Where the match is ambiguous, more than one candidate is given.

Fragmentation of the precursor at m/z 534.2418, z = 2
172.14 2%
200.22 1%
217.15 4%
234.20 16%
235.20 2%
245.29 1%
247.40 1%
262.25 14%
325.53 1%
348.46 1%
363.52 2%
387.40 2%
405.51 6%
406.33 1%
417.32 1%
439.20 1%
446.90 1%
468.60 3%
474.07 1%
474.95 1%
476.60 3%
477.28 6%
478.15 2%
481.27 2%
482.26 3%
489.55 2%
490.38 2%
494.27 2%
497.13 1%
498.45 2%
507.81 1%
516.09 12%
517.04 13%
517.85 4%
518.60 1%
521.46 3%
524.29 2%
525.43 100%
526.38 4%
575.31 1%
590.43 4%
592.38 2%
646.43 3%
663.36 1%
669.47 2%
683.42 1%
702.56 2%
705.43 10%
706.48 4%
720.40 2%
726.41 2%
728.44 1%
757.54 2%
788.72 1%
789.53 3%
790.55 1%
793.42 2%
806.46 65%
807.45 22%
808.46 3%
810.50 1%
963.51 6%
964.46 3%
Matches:
- NFTDNAGSNK - firm
Modified residues: none
Calculated mass: 1066.4680 Da
Precursor mass error: +1.0 ppm
Matched intensity: 68%
Cleavages seen: 6 of 9
Observed mass: 1066.469 Da
Residues whose order the peaks leave open: N5-A6, G7-S8, N9-K10
Peak assignments: 234.20 [a2], 262.25 [b2], 405.51 [y4], 406.33 [y4 13C], 477.28 [y9++], 525.43 [precursor-H2O++], 590.43 [y6], 646.43 [b6-NH3], 705.43 [y7], 706.48 [y7 13C], 806.46 [y8], 807.45 [b8], 808.46 [b8 13C]

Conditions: Species listed for the study: Bathymodiolus thermophilus and Bathymodiolus azoricus. Sample details: material: gill tissue. Proteins were digested with trypsin. The fragment scans are low resolution (about ±0.5 m/z).